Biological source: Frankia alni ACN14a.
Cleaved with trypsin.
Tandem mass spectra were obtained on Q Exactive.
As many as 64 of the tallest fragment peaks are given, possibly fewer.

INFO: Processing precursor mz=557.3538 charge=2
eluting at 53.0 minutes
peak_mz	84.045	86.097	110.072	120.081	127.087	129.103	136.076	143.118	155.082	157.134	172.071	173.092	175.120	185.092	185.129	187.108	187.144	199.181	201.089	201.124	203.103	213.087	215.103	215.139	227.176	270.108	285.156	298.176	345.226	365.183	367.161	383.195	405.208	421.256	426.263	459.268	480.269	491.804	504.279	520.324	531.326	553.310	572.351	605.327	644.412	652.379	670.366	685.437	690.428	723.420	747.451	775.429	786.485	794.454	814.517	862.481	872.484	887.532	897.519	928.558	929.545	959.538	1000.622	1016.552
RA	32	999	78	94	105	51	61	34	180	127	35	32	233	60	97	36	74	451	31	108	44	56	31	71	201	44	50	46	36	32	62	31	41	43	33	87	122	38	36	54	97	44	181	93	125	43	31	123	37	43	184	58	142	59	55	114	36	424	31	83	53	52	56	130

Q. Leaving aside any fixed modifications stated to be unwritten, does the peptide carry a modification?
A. No modifications to list.

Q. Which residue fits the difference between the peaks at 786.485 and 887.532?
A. Gap: 101.047 | Match: threonine (T) | Residue mass: 101.048

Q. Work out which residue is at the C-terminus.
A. Arginine, i.e. R.

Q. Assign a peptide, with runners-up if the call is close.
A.
#1 ILTTLINGLR (0.99)

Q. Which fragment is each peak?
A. 86.097 [immonium L/I], 199.181 [a2], 887.532 [y8], 175.120 [y1], 227.176 [b2], 572.351 [y5], 786.485 [y7], 685.437 [y6], 459.268 [y4], 187.144 [LT-28 internal], 215.139 [LT internal], 185.092 [TT-18 internal], 1000.622 [y9], 285.156 [ING internal], 203.103 [TT internal], 491.804 [y9-18^2], 345.226 [y3], 172.071 [NG internal]
Further peaks fit a co-eluting peptide: LANGLLSLGVR (2+, m/z 556.84): 185.129 [b2], 531.326 [y5], 644.412 [y6], 814.517 [y8], 928.558 [y9]